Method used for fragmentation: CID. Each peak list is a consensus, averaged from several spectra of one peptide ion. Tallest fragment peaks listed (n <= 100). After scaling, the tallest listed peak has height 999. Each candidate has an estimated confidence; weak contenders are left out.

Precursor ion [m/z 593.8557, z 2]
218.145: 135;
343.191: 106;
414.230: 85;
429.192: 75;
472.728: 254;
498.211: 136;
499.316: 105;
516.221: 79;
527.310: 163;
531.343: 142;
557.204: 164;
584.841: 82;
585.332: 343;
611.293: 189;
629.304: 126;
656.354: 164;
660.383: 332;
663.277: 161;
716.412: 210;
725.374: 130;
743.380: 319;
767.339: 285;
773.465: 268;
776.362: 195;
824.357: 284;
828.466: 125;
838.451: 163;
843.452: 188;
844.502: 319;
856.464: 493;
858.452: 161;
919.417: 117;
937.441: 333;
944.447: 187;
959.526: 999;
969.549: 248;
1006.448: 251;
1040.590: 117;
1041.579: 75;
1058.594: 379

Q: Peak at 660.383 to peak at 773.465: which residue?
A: With a residue mass of 113.084, leucine or isoleucine (L/I) matches the gap of 113.082.

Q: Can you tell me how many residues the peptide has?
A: It has 11 residues.

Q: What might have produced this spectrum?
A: KVDAIESIIAK (99%)

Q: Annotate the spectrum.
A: y2 at 218.145, y5 at 531.343, y6 at 660.383, y7 at 773.465, y8 at 844.502, y9 at 959.526, y10 at 1058.594, b3 at 343.191, b4 at 414.230, b5 at 527.310, b6 at 656.354, b7 at 743.380, b8 at 856.464, b9 at 969.549, b10 at 1040.590, y10-NH3 at 1041.579, b7-H2O at 725.374, b8-H2O at 838.451, a5 at 499.316, a8 at 828.466, prec-H2O(2+) at 584.841, prec-NH3(2+) at 585.332, int(DAIE) at 429.192

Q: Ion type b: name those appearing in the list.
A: b3, b4, b5, b6, b7, b8, b9 and b10.

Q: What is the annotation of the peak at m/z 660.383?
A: m/z 660.383, ion y6, the last 6 residues (ESIIAK), charge 1+.

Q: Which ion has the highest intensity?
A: The ion y9 gives the peak at m/z 959.526; it corresponds to the last 9 residues (DAIESIIAK), charge 1+.

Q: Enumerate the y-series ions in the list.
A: y2, y5, y6, y7, y8, y9 and y10.